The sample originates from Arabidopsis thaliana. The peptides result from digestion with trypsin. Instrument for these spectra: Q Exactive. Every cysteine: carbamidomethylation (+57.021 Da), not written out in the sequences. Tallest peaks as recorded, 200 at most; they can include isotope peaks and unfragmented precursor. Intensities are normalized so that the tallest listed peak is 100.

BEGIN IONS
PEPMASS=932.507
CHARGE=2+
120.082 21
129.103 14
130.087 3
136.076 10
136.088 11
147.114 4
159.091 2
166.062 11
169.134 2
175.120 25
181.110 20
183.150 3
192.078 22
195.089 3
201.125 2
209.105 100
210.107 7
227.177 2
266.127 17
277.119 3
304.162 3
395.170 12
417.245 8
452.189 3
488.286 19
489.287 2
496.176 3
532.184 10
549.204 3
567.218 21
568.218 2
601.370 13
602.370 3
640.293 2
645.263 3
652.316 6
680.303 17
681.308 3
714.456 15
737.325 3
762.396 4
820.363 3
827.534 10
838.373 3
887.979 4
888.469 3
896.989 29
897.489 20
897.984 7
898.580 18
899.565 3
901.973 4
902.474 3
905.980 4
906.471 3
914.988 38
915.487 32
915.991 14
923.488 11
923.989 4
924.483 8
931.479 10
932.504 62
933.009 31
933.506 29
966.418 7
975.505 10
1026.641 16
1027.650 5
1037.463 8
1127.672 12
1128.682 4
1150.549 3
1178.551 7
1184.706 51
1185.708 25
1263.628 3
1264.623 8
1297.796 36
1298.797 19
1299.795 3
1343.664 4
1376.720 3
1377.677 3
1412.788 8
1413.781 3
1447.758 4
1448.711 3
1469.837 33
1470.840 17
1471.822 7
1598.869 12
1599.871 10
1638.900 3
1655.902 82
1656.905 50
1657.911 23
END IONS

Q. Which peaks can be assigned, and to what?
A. y1 175.120 | a2 181.110 | HG internal 195.089 | b2 209.105 | b2 iso1 210.107 | LL internal 227.177 | b3 266.127 | y2 304.162 | b4 395.170 | y3 417.245 | b5 452.189 | y4 488.286 | y4 iso1 489.287 | b6-H2O 549.204 | b6 567.218 | b6 iso1 568.218 | y5 601.370 | y5 iso1 602.370 | b7 680.303 | b7 iso1 681.308 | y6 714.456 | b8 737.325 | b9-H2O 820.363 | y7 827.534 | b9 838.373 | y17-H2O++ 887.979 | y17-NH3++ 888.469 | y17++ 896.989 | y17++ iso1 897.489 | y17++ iso2 897.984 | y8 898.580 | precursor-H2O++ 923.488 | precursor-H2O++ iso1 923.989 | precursor-H2O++ iso2 924.483 | precursor++ 932.504 | precursor++ iso1 933.009 | precursor++ iso2 933.506 | b10 966.418 | y9 1026.641 | y9 iso1 1027.650 | b11 1037.463 | y10 1127.672 | y10 iso1 1128.682 | b12 1150.549 | y11 1184.706 | y11 iso1 1185.708 | b13 1263.628 | y12 1297.796 | y12 iso1 1298.797 | y12 iso2 1299.795 | b14 1376.720 | y13 1412.788 | y13 iso1 1413.781 | b15 1447.758 | y14 1469.837 | y14 iso1 1470.840 | y15 1598.869 | y15 iso1 1599.871 | y16-NH3 1638.900 | y16 1655.902 | y16 iso1 1656.905 | y16 iso2 1657.911

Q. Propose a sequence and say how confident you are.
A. AHGEGDLGTQALLLALER
How sure: confident, 99%
Other contenders: none close

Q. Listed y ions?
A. y1, y2, y3, y4, y5, y6, y7, y8, y9, y10, y11, y12, y13, y14, y15, y16 and y17.

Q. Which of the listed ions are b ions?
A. b2, b3, b4, b5, b6, b7, b8, b9, b10, b11, b12, b13, b14 and b15.

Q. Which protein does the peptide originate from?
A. Probable 3-hydroxyisobutyrate dehydrogenase-like 1, mitochondrial (At4g29120, Q9SZE1), residues 306 to 323.

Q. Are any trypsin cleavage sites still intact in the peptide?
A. It has none.